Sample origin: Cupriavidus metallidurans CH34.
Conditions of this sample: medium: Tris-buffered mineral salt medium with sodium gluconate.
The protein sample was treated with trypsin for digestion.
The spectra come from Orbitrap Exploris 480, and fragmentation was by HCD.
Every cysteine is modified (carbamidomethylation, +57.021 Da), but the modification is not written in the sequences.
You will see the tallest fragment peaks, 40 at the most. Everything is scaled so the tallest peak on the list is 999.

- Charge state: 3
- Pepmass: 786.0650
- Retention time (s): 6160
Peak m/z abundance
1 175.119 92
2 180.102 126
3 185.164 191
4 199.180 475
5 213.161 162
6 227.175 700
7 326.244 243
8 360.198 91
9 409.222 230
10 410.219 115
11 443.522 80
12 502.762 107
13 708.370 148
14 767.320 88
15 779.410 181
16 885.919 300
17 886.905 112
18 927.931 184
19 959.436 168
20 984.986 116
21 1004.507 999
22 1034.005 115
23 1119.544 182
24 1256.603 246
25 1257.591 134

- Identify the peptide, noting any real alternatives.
  LLVIM(+15.99)GPCSIHDPQAALDYAR - confident

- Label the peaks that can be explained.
  175.119 y1; 185.164 int LV-28; 199.180 a2; 213.161 int LV; 227.175 b2; 326.244 b3; 360.198 int VIM(+15.99); 409.222 y3; 502.762 y9^2+; 708.370 y6; 779.410 y7; 885.919 y16^2+; 959.436 y17^2+; 1004.507 y9; 1119.544 y10; 1256.603 y11